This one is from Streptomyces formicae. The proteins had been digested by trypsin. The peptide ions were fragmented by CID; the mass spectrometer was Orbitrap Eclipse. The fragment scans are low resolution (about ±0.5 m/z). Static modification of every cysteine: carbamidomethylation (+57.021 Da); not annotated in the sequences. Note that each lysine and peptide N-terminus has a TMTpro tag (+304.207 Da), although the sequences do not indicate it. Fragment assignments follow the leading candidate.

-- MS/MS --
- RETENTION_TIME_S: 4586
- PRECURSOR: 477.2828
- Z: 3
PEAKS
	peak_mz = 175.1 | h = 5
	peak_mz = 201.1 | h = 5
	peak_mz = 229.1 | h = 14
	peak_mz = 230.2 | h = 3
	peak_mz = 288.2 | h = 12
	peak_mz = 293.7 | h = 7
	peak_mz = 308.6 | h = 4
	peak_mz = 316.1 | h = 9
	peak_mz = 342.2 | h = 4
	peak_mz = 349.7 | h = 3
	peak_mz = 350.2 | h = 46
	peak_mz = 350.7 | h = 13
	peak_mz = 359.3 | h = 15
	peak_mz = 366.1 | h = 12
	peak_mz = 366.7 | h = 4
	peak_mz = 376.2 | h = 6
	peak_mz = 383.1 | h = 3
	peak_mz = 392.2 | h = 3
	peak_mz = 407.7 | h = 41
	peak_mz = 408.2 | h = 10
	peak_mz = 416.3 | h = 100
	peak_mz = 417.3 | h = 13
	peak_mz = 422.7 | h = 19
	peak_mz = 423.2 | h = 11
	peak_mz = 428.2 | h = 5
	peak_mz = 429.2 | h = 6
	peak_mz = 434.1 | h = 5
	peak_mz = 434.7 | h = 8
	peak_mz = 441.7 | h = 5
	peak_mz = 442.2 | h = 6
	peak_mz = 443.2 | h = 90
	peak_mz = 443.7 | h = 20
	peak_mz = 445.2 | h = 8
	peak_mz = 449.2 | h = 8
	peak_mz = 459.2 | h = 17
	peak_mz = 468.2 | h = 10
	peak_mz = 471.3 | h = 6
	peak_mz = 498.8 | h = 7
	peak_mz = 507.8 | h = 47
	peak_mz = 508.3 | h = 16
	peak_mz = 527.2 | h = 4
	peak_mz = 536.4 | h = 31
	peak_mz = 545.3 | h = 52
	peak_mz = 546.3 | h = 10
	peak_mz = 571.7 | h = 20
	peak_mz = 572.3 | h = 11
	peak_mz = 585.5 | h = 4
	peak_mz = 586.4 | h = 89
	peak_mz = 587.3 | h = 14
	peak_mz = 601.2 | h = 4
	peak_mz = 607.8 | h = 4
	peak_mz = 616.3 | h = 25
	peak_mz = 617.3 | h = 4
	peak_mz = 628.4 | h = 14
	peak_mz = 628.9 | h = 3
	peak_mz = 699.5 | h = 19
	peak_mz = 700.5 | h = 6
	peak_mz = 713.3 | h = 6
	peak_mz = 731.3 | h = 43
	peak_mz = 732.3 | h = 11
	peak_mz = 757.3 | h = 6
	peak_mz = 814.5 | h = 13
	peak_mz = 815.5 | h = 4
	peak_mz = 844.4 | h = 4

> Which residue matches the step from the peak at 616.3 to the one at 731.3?
A residue mass of 115.0, that of aspartate (D), matches the observed gap of 115.0.

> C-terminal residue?
Arginine, symbol R.

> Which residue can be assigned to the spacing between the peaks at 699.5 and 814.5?
The two peaks differ by 115.0; this matches aspartate (D), residue mass 115.0.

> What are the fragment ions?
{"y1 +R": 175.1, "y2 +L": 288.2, "y3 +A": 359.3, "y4 +G": 416.3, "y5 +E": 545.3, "y6 +A": 616.3, "y6++": 308.6, "y7 +D": 731.3, "y7++": 366.1, "y8 +L": 844.4, "y8++": 422.7, "b3 +PAL": 586.4, "b4 +L": 699.5, "b4++": 350.2, "b5 +D": 814.5, "b5++": 407.7, "b6++ +A": 443.2, "b7++ +E": 507.8, "b8++ +G": 536.4, "b9++ +A": 571.7, "b10++ +L": 628.4, "y3-NH3": 342.2, "y7-H2O": 713.3, "b7-H2O++": 498.8, "a2": 445.2, "y4 isotope": 417.3, "y5 isotope": 546.3, "b3 isotope": 587.3, "y6 isotope": 617.3, "b4 isotope": 700.5, "y7 isotope": 732.3, "b5 isotope": 815.5}

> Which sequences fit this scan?
PALLDAEGALR - 0.99